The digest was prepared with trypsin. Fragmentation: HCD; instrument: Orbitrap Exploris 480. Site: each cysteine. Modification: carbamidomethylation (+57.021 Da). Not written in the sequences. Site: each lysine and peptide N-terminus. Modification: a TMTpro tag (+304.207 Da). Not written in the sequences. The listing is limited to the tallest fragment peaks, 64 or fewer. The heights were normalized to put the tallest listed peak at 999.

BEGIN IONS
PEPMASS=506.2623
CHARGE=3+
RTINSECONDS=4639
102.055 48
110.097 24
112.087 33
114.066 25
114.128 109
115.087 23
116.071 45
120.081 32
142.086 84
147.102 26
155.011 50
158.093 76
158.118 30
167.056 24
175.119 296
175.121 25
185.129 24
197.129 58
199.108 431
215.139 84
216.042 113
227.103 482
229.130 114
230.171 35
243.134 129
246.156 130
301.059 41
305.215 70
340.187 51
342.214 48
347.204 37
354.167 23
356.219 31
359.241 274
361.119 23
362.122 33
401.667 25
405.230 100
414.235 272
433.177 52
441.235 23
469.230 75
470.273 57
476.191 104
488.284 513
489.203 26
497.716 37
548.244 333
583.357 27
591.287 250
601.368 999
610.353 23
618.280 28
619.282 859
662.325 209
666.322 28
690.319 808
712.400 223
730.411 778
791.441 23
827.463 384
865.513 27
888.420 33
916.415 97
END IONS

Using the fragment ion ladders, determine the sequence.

Precursor record: m/z 506.2623 | charge 3+ | neutral mass 1515.765 Da.

y series, C-terminal residue first, counted from water plus a proton (19.018):
y1 175.119: +156.101 = R
y2 246.156: +71.037 = A
y3 359.241: +113.085 = L/I
y4 488.284: +129.043 = E
y5 601.368: +113.084 = L/I
y6 730.411: +129.043 = E
y7 827.463: +97.052 = P
From the last y ion to the intact peptide (MH+): 689.31 = a stretch of undetermined residues

b-ion series, N-terminus onward, starting at 1.007 (a proton):
b1 548.244: +547.237 = Y(+79.97) with the terminal +304.21
b2 619.282: +71.038 = A
b3 690.319: +71.037 = A
b5 916.415: +226.096 = a gap that may be E + P (this step gives no order)

The match is the peptide Y(+79.97)AAPELEIAR. Its calculated mass is 1515.766 Da. Telling L from I takes more than these masses.

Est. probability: 99%
Annotated peaks: [(175.119, "y1"), (246.156, "y2"), (359.241, "y3"), (488.284, "y4"), (601.368, "y5"), (730.411, "y6"), (827.463, "y7"), (414.235, "y7++"), (548.244, "b1"), (619.282, "b2"), (690.319, "b3"), (916.415, "b5"), (158.093, "y1-NH3"), (229.130, "y2-NH3"), (342.214, "y3-NH3"), (470.273, "y4-H2O"), (583.357, "y5-H2O"), (712.400, "y6-H2O"), (405.230, "y7-H2O++"), (591.287, "a2"), (662.325, "a3"), (888.420, "a5"), (185.129, "int(IA)"), (199.108, "int(PE-CO)"), (215.139, "int(EL-CO)"), (227.103, "int(PE)"), (243.134, "int(EL)"), (340.187, "int(PEL)"), (356.219, "int(LEI)"), (469.230, "int(PELE)"), (102.055, "immonium E"), (112.087, "immonium R-NH3"), (216.042, "immonium Y(ph)"), (305.215, "intact tag")]